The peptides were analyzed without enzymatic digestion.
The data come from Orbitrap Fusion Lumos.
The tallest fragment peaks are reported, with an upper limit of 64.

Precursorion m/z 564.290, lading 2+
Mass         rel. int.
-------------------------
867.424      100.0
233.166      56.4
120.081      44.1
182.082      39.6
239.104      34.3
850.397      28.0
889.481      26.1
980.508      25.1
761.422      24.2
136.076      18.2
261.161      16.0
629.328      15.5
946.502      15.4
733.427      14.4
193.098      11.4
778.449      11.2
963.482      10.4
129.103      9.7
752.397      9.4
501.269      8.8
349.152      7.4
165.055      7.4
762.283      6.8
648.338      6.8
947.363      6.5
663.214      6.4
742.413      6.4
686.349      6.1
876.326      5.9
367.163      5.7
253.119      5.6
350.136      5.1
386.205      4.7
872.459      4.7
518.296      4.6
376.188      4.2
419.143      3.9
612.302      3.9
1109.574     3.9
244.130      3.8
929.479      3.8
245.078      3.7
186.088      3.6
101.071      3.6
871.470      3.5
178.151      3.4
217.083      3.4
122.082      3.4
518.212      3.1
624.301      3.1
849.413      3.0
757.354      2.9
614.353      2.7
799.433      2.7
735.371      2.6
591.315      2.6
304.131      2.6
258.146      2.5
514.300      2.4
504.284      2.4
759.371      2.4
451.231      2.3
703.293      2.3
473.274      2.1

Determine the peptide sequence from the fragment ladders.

Neutral precursor mass: 1126.565 Da, from m/z 564.290 at charge 2+.

y-ion ladder, read starting at the C-terminus, from H2O plus a proton (19.018):
y1 182.082: +163.064 = Y
y2 239.104: +57.022 = G
y3 367.163: +128.059 = Q
y? 624.301: +257.138 = tentatively E + K, or R + T, order unknown
y? 752.397: +128.096 = K
y? 867.424: +115.027 = D
y? 980.508: +113.084 = L/I
Delta mass, final y ion to intact peptide (MH+): 147.06 = F

b fragments, read from the N-terminus, starting with one proton (1.007):
b2 261.161: +260.154 = tentatively F + L/I, order unknown
b3 376.188: +115.027 = D
b4 504.284: +128.096 = K
b5 591.315: +87.031 = S
b6 648.338: +57.023 = G
b7 761.422: +113.084 = L/I
b8 889.481: +128.059 = Q
b9 946.502: +57.021 = G
Last b ion to MH+ minus water: 163.06 = Y

The matched peptide reads FLDKSGLQGY and has a calculated mass of 1126.566 Da. Telling L from I takes more than these masses.

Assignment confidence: secure, 99%
Interpreted peaks:
| m/z | ion |
|---|---|
| 101.07 | Imm-Q |
| 120.08 | Imm-F |
| 136.08 | Imm-Y |
| 182.08 | y1 |
| 186.09 | internal QG |
| 233.17 | a2 |
| 239.10 | y2 |
| 244.13 | internal DK |
| 258.15 | internal SGL |
| 261.16 | b2 |
| 349.15 | y3-H2O |
| 350.14 | y3-NH3 |
| 367.16 | y3 |
| 376.19 | b3 |
| 386.21 | internal SGLQ |
| 504.28 | b4 |
| 591.32 | b5 |
| 624.30 | y6 |
| 648.34 | b6 |
| 733.43 | a7 |
| 735.37 | y7-NH3 |
| 752.40 | y7 |
| 761.42 | b7 |
| 849.41 | y8-H2O |
| 850.40 | y8-NH3 |
| 867.42 | y8 |
| 871.47 | b8-H2O |
| 872.46 | b8-NH3 |
| 889.48 | b8 |
| 929.48 | b9-NH3 |
| 946.50 | b9 |
| 963.48 | y9-NH3 |
| 980.51 | y9 |